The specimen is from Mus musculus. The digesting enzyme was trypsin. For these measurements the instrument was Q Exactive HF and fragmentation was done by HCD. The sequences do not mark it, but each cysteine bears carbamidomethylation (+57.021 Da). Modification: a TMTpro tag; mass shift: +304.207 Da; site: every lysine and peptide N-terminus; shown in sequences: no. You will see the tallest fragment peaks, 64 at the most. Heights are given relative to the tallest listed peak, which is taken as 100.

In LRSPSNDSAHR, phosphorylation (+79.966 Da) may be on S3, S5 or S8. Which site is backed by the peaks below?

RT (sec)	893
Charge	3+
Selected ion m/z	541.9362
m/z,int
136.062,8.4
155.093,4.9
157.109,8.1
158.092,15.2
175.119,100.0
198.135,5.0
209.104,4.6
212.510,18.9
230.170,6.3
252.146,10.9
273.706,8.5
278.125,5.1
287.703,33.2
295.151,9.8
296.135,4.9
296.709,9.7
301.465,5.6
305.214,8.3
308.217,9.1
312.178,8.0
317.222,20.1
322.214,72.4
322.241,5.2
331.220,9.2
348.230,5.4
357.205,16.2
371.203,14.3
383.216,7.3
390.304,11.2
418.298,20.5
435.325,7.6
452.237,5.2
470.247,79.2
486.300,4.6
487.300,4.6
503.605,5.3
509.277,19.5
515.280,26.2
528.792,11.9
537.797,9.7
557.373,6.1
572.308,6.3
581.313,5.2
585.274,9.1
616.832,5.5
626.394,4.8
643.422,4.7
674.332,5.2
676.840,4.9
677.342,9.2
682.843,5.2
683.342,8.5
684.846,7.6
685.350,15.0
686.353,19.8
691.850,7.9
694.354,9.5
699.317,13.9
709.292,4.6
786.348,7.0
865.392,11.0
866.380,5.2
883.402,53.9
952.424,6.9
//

Fits S3, not S5: b3^2+ at 371.203, y7 at 786.348 and y8 at 883.402. The signal assigned to b3^2+ at 371.203, y4 at 470.247 and y8 at 883.402 is compatible with S3 and not with S8. The modification lies on S3, hence LRS(ph)PSNDSAHR.

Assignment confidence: confident
Ion assignments: 175.12 y1; 312.18 y2; 383.22 y3; 470.25 y4; 585.27 y5; 699.32 y6; 786.35 y7; 883.40 y8; 418.30 b1; 287.70 b2^2+; 371.20 b3^2+; 157.11 y1-18; 158.09 y1-17; 295.15 y2-17; 452.24 y4-18; 865.39 y8-18; 866.38 y8-17; 952.42 y9-98; 557.37 b2-17; 643.42 b3-98; 322.21 b3-98^2+; 528.79 b7-98^2+; 572.31 b8-98^2+; 390.30 a1; 509.28 precursor-98^3+; 209.10 internal AH; 278.13 internal SAH-18; 296.14 internal SAH; 305.21 tag ion